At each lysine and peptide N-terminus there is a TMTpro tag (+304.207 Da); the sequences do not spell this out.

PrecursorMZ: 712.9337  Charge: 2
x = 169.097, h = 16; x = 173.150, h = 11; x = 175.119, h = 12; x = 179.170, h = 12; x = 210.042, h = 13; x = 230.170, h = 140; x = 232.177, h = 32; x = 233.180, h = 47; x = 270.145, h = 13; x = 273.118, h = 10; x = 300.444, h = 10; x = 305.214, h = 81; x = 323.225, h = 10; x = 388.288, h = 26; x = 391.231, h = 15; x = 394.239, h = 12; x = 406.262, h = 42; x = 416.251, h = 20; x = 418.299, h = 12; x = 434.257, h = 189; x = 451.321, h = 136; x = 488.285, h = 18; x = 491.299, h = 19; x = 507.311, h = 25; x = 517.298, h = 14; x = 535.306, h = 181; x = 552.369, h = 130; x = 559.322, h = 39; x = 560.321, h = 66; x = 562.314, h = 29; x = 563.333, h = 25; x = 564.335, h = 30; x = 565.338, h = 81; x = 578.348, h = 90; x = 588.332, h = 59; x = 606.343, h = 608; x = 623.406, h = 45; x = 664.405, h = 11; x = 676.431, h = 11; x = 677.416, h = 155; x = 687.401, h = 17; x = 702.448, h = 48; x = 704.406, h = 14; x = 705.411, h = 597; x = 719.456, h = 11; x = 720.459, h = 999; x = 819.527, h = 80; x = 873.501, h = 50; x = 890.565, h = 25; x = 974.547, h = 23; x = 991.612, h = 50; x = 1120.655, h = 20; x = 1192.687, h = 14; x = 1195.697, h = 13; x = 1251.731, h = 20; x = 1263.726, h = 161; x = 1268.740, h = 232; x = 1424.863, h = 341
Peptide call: ETAVPATK (99%)
Calculated monoisotopic mass: 1423.8532 Da
Error: -0.2 ppm
Cleavages seen: 7 of 7
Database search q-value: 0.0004
Annotation: 169.097: internal PA | 270.145: internal PAT | 305.214: intact tag | 406.262: a1 | 434.257: b1 | 451.321: y1 | 507.311: a2 | 517.298: b2-H2O | 535.306: b2 | 552.369: y2 | 578.348: a3 | 588.332: b3-H2O | 606.343: b3 | 623.406: y3 | 677.416: a4 | 687.401: b4-H2O | 702.448: y4-H2O | 705.411: b4 | 720.459: y4 | 819.527: y5 | 873.501: b6 | 890.565: y6 | 974.547: b7 | 991.612: y7 | 1424.863: precursor

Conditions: Derived from Homo sapiens. Digest: trypsin. Recorded on Q Exactive HF-X. The peak lists were processed by MaxQuant, which moves fragments of known charge to their 1+ m/z.